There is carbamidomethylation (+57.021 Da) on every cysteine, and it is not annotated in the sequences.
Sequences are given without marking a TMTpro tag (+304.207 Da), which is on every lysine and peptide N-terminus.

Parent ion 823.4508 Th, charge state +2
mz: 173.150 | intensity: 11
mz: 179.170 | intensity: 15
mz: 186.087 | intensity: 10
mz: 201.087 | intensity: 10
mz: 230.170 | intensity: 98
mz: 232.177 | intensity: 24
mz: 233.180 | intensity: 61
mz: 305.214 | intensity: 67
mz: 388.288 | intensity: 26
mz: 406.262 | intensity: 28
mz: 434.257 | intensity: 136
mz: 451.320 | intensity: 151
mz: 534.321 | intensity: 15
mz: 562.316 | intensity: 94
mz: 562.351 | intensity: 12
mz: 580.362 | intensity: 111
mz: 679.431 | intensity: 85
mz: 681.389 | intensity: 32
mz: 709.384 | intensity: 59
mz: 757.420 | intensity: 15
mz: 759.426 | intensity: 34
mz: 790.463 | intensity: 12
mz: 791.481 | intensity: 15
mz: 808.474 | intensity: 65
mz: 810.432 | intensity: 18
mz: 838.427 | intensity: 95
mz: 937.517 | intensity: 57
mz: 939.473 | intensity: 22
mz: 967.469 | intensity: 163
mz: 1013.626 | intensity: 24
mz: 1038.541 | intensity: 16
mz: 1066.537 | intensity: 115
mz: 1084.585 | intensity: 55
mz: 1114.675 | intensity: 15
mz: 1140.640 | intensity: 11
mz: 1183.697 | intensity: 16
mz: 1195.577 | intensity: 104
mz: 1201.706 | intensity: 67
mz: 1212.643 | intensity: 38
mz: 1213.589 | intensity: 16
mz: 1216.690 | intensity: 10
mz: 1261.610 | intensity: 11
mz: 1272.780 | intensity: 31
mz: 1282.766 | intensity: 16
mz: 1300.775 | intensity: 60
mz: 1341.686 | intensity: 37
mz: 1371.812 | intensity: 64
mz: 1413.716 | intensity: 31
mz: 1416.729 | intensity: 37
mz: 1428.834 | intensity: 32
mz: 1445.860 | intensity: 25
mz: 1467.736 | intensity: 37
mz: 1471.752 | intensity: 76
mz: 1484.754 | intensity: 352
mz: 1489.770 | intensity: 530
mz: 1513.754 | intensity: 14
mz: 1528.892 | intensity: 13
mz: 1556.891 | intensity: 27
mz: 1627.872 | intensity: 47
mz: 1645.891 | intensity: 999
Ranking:
1) EQFEEVEK (0.99)
Elemental formula: C61[13C]14H118N12[15N]4O24; Precursor mass error: +0.9 ppm; Matched intensity: 57%; Bond coverage: 7 of 7; From protein: Glucosidase 2 subunit beta (PRKCSH, A0A9F2MX64); Position in protein: 379-386; Precursor neutral mass: 1644.887 Da
Ion assignments: 305.214 is whole tag, 406.262 is a1, 434.257 is b1, 451.320 is y1, 534.321 is a2, 562.316 is b2, 562.351 is y2-H2O, 580.362 is y2, 679.431 is y3, 681.389 is a3, 709.384 is b3, 790.463 is y4-H2O, 808.474 is y4, 810.432 is a4, 838.427 is b4, 937.517 is y5, 939.473 is a5, 967.469 is b5, 1038.541 is a6, 1066.537 is b6, 1084.585 is y6, 1195.577 is b7, 1212.643 is y7, 1645.891 is p

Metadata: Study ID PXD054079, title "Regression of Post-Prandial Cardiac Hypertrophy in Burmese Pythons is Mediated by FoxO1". The origin of the sample is Python bivittatus. Recorded for this sample: material: heart ventricle tissue; mixed: pooled feeding timepoints (TMT multiplex). Cleavage enzyme: trypsin. These spectra were measured on Q Exactive HF-X. The software merged each recognised isotope cluster into one peak at charge 1.